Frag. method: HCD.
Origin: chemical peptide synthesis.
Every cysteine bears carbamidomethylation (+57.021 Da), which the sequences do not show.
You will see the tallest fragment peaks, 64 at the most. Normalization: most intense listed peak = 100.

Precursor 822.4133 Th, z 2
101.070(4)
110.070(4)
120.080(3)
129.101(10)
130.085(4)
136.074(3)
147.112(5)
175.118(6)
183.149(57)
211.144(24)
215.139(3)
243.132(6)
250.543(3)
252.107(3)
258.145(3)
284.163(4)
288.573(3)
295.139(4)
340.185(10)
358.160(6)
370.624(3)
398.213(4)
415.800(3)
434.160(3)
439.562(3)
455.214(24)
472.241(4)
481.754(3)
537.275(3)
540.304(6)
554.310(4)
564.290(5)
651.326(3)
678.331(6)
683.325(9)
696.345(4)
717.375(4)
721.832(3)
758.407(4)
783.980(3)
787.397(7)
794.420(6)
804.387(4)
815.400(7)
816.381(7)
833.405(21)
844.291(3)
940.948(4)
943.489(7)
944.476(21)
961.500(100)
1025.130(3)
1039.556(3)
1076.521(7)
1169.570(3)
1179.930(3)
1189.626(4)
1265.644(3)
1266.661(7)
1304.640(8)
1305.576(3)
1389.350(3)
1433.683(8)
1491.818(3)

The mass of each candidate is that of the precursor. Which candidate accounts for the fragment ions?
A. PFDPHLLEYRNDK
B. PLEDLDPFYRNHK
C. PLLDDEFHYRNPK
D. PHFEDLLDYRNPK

Which one? B, PLEDLDPFYRNHK. The counts of b and y ions that match are 1 for A, 13 for B, 5 for C and 1 for D.

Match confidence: 99%
What each peak is:
147.112 → y1
398.213 → y3
554.310 → y4
717.375 → y5
961.500 → y7
1076.521 → y8
1189.626 → y9
1304.640 → y10
1433.683 → y11
211.144 → b2
340.185 → b3
455.214 → b4
683.325 → b6
129.101 → y1-H2O
130.085 → y1-NH3
944.476 → y7-NH3
183.149 → a2
215.139 → int. LE-CO
243.132 → int. LE
252.107 → int. NH
358.160 → int. LED
564.290 → int. PFYR
678.331 → int. PFYRN
815.400 → int. PFYRNH
110.070 → imm H
120.080 → imm F
136.074 → imm Y